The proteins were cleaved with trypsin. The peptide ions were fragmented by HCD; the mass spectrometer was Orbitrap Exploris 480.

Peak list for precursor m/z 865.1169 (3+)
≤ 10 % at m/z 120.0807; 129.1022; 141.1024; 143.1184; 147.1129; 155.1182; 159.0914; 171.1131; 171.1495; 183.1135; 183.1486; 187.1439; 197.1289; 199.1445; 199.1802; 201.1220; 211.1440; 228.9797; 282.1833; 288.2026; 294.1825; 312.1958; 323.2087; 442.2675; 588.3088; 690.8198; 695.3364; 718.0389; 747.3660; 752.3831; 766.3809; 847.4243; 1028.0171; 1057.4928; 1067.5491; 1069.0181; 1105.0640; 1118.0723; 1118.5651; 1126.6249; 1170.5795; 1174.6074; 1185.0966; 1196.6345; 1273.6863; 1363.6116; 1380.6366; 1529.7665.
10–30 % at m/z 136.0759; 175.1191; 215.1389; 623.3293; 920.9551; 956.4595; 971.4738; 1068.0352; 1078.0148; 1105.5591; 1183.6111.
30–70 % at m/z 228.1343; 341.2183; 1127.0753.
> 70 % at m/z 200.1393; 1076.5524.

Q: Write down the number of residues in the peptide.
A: A total of 22 residues.

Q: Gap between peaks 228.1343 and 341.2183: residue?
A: Gap 113.0840: leucine or isoleucine (L/I), residue mass 113.0841.

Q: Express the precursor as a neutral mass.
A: The m/z less the proton mass (1.00728), all multiplied by 3, is 2592.329 Da.

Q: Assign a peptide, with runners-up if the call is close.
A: NLLTPLTFSLIHATDFADRYER
How sure: very strong, 99%

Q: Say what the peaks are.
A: y1 (175.1191); y4 (623.3293); y7 (956.4595); y11 (1380.6366); y11++ (690.8198); y12++ (747.3660); y14++ (847.4243); y15++ (920.9551); y16++ (971.4738); y17++ (1028.0171); y18++ (1076.5524); y19++ (1127.0753); y20++ (1183.6111); b2 (228.1343); b3 (341.2183); b4 (442.2675); y11-NH3 (1363.6116); y18-H2O++ (1067.5491); y18-NH3++ (1068.0352); y19-H2O++ (1118.0723); y19-NH3++ (1118.5651); y20-H2O++ (1174.6074); b3-H2O (323.2087); a2 (200.1393); internal-SL-H2O (183.1135); internal-PL-CO (183.1486); internal-LT-CO (187.1439); internal-LT-H2O (197.1289); internal-SL (201.1220); internal-PL (211.1440); internal-LT (215.1389); F immonium (120.0807); Y immonium (136.0759)